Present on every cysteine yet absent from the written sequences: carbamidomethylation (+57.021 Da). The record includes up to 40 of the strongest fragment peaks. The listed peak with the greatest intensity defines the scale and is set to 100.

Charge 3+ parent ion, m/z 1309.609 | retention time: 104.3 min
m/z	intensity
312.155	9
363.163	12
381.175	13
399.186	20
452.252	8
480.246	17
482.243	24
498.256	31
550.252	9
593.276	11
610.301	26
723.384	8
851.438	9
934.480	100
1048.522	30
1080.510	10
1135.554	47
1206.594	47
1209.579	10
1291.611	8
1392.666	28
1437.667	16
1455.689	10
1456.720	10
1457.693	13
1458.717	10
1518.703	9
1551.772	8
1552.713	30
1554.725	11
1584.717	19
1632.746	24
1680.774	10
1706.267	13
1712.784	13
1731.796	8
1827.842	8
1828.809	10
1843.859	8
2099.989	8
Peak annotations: 482.24 [y4]; 610.30 [y5]; 723.38 [y6]; 934.48 [y8]; 1048.52 [y9]; 1135.55 [y10]; 1206.59 [y11]; 1392.67 [y12]; 1552.71 [y13]; 1680.77 [y14]; 1827.84 [y15]; 1632.75 [y28 2+]; 1706.27 [y29 2+]; 2099.99 [b19]; 593.28 [y5-NH3]; 312.16 [b3-H2O]; 399.19 [b4-H2O]; 498.26 [b5-H2O]
ID: EISSVFPDQFIHLGGDEVEFQCWASNPNIQGFMK
Confidence in the match: 0.90
Modifications: only the fixed ones
Elemental formula: C177H256N44O54S2
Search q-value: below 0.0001
From protein: Beta-hexosaminidase subunit beta (Hexb, P20060)
Position in protein: 318-351
Precursor neutral mass: 3925.805 Da

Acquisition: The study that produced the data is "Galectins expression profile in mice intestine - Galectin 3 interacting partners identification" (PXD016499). Taxonomy: Mus musculus. The sample: strain: C57BL/6; material: jejunum enterocytes. Digestion protease: trypsin. Fragmented using HCD.